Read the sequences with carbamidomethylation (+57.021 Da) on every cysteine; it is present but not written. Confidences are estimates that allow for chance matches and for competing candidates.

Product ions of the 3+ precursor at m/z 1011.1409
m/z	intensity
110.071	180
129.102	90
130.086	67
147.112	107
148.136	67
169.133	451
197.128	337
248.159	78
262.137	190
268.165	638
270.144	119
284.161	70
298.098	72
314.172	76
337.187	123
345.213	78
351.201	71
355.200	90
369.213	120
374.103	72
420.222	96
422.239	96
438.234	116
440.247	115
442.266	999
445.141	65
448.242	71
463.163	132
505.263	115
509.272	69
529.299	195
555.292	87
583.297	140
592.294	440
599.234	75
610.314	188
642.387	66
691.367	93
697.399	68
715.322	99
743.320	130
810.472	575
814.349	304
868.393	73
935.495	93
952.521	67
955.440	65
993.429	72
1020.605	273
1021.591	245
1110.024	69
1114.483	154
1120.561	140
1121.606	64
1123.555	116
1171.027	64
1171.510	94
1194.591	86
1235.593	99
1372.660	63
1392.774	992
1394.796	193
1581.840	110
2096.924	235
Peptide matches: {"STLSGHCAPVLACAFSHDGQMLVSGSVDK": 0.99}
Theoretical neutral mass: 3030.3998 Da
Mass error: +0.4 ppm
Share of listed intensity explained: 34%
Cleavages seen: 15 of 28
Order taken from the database: S1-C7, P9-L11, C13-S16, G19-Q20, S26-V27
Peaks accounted for:
110.071	180	imm H
129.102	90	y_1-H2O
130.086	67	y_1-NH3
147.112	107	y_1
148.136	67	n/a
169.133	451	n/a
197.128	337	n/a
248.159	78	n/a
262.137	190	y_2
268.165	638	int(APV)
270.144	119	n/a
284.161	70	b_3-H2O
298.098	72	n/a
314.172	76	n/a
337.187	123	n/a
345.213	78	n/a
351.201	71	n/a
355.200	90	n/a
369.213	120	n/a
374.103	72	n/a
420.222	96	n/a
422.239	96	n/a
438.234	116	n/a
440.247	115	n/a
442.266	999	n/a
445.141	65	n/a
448.242	71	y_4
463.163	132	n/a
505.263	115	y_5
509.272	69	n/a
529.299	195	n/a
555.292	87	n/a
583.297	140	n/a
592.294	440	y_6
599.234	75	n/a
610.314	188	n/a
642.387	66	n/a
691.367	93	y_7
697.399	68	n/a
715.322	99	a_7
743.320	130	b_7
810.472	575	n/a
814.349	304	b_8
868.393	73	n/a
935.495	93	y_9
952.521	67	n/a
955.440	65	n/a
993.429	72	n/a
1020.605	273	n/a
1021.591	245	n/a
1110.024	69	n/a
1114.483	154	b_21^2
1120.561	140	y_11
1121.606	64	n/a
1123.555	116	b_11
1171.027	64	b_22^2
1171.510	94	n/a
1194.591	86	b_12
1235.593	99	y_12
1372.660	63	y_13
1392.774	992	n/a
1394.796	193	n/a
1581.840	110	n/a
2096.924	235	b_20

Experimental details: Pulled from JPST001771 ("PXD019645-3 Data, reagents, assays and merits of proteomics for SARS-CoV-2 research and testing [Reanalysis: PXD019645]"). Enzyme: trypsin. Acquisition was done on Orbitrap Fusion Lumos.